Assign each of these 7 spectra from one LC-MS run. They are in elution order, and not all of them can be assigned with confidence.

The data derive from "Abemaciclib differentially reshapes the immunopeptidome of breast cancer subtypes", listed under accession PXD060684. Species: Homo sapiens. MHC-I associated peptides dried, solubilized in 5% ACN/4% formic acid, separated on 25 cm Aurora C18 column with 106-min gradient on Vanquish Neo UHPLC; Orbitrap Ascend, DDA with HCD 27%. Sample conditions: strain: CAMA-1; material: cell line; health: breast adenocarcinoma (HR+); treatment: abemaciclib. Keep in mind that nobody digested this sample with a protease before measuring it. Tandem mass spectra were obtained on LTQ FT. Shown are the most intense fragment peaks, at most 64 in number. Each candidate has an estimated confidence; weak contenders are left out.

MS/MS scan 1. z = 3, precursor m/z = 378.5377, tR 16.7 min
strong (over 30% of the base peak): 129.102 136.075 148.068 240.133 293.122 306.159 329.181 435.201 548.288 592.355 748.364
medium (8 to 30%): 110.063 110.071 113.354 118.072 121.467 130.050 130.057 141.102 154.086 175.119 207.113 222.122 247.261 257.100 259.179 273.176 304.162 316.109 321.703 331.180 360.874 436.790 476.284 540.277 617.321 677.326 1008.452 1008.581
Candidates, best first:
1. KEKAEIERM (high)
Calculated monoisotopic mass: 1132.5910 Da | Intensity explained: 32%
Peaks accounted for: 748.364: y(6) | 548.288: y(4) | 435.201: y(3) | 240.133: b(2)-H2O | 329.181: internal EKA | 306.159: y(2) | 677.326: y(5)

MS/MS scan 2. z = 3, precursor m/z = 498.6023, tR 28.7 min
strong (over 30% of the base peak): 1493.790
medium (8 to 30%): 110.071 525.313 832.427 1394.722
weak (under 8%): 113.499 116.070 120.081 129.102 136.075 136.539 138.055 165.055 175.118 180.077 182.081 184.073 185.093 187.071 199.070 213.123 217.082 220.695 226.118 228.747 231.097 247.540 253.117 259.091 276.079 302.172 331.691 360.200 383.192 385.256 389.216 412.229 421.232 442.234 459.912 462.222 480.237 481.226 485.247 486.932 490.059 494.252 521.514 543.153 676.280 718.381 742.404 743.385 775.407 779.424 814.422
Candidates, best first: unidentified

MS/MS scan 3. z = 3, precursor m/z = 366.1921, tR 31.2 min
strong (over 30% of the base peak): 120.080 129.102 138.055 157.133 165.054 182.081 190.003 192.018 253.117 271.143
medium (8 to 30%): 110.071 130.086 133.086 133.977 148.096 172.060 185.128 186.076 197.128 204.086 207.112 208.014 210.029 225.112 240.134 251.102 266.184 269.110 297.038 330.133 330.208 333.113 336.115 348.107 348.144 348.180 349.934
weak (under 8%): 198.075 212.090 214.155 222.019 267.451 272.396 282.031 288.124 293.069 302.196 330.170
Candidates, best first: no reliable match

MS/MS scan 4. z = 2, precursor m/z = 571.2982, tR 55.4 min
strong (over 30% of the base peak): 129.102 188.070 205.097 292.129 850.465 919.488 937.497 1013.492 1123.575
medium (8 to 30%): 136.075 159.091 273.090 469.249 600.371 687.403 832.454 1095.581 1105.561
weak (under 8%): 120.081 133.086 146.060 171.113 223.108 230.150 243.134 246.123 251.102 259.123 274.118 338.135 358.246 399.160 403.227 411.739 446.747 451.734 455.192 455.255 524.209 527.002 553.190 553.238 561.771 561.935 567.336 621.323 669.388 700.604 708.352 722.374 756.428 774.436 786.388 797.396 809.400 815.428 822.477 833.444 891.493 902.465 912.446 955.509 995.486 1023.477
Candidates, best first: unknown

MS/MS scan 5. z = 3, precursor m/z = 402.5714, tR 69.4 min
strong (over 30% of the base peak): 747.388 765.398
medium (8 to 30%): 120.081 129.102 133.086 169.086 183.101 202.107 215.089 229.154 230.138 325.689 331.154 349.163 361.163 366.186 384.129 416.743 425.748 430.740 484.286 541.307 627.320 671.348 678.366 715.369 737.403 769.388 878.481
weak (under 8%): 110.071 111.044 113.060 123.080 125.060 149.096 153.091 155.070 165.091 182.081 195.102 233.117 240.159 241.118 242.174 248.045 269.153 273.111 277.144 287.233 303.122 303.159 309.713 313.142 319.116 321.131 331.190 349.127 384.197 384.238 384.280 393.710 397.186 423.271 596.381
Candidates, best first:
1. RVIDGHSLVPL (fairly high)
Calculated monoisotopic mass: 1204.6928 Da | Intensity explained: 44%
Peaks accounted for: 765.398: b(7) | 747.388: b(7)-H2O | 229.154: y(2) | 678.366: b(6) | 737.403: a(7) | 878.481: b(8) | 430.740: b(8)-H2O^2+ | 541.307: b(5) | 484.286: b(4) | 120.081: b(2)-NH3^2+ | 110.071: imm(H)

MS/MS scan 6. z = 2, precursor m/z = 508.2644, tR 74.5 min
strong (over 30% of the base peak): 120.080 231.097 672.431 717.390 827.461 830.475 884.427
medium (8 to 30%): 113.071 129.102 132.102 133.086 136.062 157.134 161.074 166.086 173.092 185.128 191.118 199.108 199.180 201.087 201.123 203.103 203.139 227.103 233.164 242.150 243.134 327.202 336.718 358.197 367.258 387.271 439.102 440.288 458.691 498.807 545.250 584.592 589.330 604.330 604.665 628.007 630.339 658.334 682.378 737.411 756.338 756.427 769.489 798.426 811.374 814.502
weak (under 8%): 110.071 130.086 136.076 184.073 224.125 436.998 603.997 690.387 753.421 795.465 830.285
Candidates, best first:
1. GMAERIPEL (fairly high)
Calculated monoisotopic mass: 1014.5168 Da | Intensity explained: 26%
Peaks accounted for: 827.461: y(7) | 884.427: b(8) | 358.197: y(3) | 658.334: b(6) | 756.427: y(6) | 132.102: y(1) | 161.074: a(2) | 545.250: b(5) | 630.339: a(6) | 243.134: y(2)-H2O

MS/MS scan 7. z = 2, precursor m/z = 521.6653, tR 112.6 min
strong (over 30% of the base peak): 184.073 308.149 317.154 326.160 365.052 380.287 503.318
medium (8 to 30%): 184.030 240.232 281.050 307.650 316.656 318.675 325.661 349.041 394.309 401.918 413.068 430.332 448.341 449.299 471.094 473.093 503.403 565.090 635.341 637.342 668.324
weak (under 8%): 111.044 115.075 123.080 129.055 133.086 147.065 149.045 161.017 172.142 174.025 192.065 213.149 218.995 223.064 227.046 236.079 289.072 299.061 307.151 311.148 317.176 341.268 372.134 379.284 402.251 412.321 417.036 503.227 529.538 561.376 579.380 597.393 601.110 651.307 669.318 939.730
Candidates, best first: no peptide assigned